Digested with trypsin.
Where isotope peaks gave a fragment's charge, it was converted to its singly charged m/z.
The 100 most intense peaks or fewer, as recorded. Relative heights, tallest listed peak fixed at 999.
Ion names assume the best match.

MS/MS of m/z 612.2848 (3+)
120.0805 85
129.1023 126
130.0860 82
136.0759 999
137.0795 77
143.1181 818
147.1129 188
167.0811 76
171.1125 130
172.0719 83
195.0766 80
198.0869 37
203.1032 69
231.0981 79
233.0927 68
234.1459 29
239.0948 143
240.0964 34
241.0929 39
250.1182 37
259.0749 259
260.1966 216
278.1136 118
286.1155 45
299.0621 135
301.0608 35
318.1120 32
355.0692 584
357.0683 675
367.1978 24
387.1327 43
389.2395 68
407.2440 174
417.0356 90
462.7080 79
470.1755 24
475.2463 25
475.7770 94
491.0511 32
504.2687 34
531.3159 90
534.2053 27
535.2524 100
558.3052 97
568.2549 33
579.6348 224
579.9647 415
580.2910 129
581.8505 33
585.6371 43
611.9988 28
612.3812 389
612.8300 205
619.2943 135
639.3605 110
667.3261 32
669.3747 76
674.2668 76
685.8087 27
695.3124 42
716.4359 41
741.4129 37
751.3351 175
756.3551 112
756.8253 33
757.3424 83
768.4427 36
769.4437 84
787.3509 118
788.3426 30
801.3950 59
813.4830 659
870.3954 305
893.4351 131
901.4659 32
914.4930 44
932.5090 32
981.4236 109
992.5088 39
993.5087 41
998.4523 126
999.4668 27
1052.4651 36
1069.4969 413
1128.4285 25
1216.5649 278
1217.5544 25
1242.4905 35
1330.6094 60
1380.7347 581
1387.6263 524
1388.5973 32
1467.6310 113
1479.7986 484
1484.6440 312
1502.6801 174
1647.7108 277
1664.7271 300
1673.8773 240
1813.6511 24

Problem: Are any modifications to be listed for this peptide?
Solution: Modifications to report: none.

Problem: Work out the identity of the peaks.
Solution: y1 at 147.1129; y2 at 260.1966; y3 at 389.2395; y4 at 504.2687; y6 at 756.3551; y7 at 870.3954; y8 at 998.4523; y9 at 1069.4969; y9++ at 535.2524; y11 at 1330.6094; y12 at 1387.6263; y13++ at 751.3351; y14 at 1664.7271; b2 at 171.1125; b6 at 619.2943; b11 at 1216.5649; b14++ at 788.3426; y1-H2O at 129.1023; y1-NH3 at 130.0860; y8-NH3 at 981.4236; y9-NH3 at 1052.4651; y12-NH3++ at 685.8087; y13-NH3 at 1484.6440; y14-NH3 at 1647.7108; a2 at 143.1181; NG internal at 172.0719; YN-CO internal at 250.1182; YN internal at 278.1136; NGN internal at 286.1155; immonium F at 120.0805; immonium Y at 136.0759; immonium Y 13C at 137.0795

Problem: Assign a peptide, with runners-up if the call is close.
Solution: GIYNGNFAQNHDDELK
Conf.: very high
Not ruled out: none

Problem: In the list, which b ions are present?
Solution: b2, b6, b11 and b14.